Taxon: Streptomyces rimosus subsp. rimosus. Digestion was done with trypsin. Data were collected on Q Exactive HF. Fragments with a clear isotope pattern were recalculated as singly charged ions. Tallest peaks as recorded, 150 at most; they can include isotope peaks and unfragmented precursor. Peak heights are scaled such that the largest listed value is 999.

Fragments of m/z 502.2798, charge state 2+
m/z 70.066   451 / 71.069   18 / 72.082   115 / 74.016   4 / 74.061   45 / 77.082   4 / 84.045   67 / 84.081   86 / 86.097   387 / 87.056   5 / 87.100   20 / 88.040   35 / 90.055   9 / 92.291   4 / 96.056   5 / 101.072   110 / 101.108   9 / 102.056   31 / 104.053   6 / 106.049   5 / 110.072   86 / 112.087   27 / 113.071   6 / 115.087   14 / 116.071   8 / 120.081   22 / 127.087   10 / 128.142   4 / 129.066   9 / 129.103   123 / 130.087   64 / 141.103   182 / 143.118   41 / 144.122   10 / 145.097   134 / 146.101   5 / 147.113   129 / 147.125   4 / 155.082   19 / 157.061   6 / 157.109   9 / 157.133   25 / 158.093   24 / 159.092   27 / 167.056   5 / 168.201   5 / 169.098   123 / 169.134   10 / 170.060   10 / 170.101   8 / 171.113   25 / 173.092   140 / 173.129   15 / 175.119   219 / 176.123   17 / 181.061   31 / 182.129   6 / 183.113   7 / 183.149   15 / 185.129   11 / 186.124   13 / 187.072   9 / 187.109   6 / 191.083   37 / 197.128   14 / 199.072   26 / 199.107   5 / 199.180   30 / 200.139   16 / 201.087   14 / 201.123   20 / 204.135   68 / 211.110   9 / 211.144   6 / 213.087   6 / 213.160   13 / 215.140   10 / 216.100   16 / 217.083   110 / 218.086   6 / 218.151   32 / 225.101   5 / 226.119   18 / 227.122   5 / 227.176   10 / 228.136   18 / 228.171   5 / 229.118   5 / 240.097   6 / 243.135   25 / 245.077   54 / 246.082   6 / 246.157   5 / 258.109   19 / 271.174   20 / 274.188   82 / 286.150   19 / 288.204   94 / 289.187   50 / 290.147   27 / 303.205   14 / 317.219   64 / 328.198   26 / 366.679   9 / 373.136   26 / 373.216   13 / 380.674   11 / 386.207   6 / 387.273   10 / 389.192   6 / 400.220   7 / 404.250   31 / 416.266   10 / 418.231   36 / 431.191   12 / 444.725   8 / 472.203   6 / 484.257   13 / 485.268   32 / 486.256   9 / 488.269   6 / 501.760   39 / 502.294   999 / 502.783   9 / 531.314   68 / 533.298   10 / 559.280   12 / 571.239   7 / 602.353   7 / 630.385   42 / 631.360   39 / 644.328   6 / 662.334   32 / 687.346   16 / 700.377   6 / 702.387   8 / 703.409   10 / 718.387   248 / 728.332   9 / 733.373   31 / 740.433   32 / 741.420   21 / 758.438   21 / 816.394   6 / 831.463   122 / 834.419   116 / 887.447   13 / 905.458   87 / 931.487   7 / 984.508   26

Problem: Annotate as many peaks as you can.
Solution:
- y1, 175.12
- y3, 416.27
- y5, 631.36
- y6, 718.39
- y7, 831.46
- b2, 173.09
- b4, 373.22
- y1-H2O, 157.11
- y1-NH3, 158.09
- y2-NH3, 286.15
- y6-H2O, 700.38
- b2-H2O, 155.08
- a1, 74.06
- a2, 145.10
- internal AISQ, 400.22
- Q-NH3 immonium, 84.05
- L/I immonium, 86.10
- Q immonium, 101.07
- R-NH3 immonium, 112.09
- L/I immonium iso1, 87.10
- a2 iso1, 146.10
- y1 iso1, 176.12

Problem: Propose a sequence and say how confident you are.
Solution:
- TAISQSLQR (prob. 0.98)

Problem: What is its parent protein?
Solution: Phosphoserine phosphatase RsbU (rsbU8, A0ABY3YX02), residues 645 to 653.

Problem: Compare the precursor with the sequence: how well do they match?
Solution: Compared with the calculated m/z (502.2802), the error amounts to -0.8 ppm.